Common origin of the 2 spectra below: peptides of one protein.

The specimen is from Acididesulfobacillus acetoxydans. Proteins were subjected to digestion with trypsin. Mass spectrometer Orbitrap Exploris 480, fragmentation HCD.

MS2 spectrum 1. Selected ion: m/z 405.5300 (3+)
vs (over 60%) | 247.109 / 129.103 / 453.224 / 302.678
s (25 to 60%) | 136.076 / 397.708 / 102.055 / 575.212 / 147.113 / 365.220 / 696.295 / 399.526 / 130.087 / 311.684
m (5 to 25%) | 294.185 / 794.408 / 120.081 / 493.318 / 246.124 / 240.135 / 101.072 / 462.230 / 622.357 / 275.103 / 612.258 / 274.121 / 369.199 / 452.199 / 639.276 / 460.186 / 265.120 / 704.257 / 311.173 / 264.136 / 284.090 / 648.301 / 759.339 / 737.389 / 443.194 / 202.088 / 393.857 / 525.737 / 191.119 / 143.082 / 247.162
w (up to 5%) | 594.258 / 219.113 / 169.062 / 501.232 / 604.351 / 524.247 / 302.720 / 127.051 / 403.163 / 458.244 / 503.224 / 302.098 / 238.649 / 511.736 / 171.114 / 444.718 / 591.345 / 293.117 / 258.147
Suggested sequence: QYEGDEKAFK
Match confidence: confident, 99%
Could also be: none found
Assigned peaks: 101.07 (a1) | 102.06 (Imm-E) | 120.08 (Imm-F) | 129.10 (y1-H2O) | 130.09 (y1-NH3) | 136.08 (Imm-Y) | 147.11 (y1) | 191.12 (int(AF-CO)) | 219.11 (int(AF)) | 238.65 (y4-NH3(2+)) | 240.14 (int(EK-H2O)) | 247.16 (y4(2+)) | 258.15 (int(EK)) | 264.14 (a2) | 265.12 (int(YE-CO)) | 274.12 (b2-H2O) | 275.10 (b2-NH3) | 284.09 (int(EGD-H2O)) | 293.12 (int(YE)) | 294.19 (y2) | 302.10 (int(EGD)) | 302.68 (y5-H2O(2+)) | 311.68 (y5(2+)) | 365.22 (y3) | 369.20 (y6(2+)) | 397.71 (y7(2+)) | 399.53 (prec-H2O(3+)) | 403.16 (b3-H2O) | 452.20 (b8-H2O(2+)) | 453.22 (y8-H2O(2+)) | 460.19 (b4-H2O) | 462.23 (y8(2+)) | 493.32 (y4) | 525.74 (b9-H2O(2+)) | 575.21 (b5-H2O) | 604.35 (y5-H2O) | 622.36 (y5) | 704.26 (b6-H2O) | 737.39 (y6) | 794.41 (y7)

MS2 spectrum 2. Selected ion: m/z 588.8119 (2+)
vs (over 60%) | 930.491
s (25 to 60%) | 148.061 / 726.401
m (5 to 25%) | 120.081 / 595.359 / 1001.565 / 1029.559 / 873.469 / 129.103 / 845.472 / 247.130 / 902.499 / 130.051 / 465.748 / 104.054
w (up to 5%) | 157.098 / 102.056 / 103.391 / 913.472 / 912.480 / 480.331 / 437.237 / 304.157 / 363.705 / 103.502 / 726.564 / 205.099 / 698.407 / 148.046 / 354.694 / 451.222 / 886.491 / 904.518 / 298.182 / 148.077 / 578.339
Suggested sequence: RPIIDMFGVE
Match confidence: confident, 99%
Could also be: none found
Assigned peaks: 102.06 (Imm-E) | 104.05 (Imm-M) | 120.08 (Imm-F) | 129.10 (int(GV-CO)) | 130.05 (y1-H2O) | 148.06 (y1) | 157.10 (int(GV)) | 205.10 (int(FG)) | 247.13 (y2) | 298.18 (b5(2+)) | 354.69 (b6-H2O(2+)) | 363.71 (b6(2+)) | 437.24 (b7(2+)) | 451.22 (y4) | 465.75 (b8(2+)) | 480.33 (b4) | 595.36 (b5) | 698.41 (a6) | 726.40 (b6) | 845.47 (a7) | 873.47 (b7) | 902.50 (a8) | 912.48 (b8-H2O) | 913.47 (b8-NH3) | 930.49 (b8) | 1001.57 (a9) | 1029.56 (b9)

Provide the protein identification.
Adenylyl-sulfate reductase (DEACI_0465, A0A8S0XAH9).

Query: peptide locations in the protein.
QYEGDEKAFK (329-338), RPIIDMFGVE (620-629).

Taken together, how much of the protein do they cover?
Out of 629 residues, 20; that is 3%.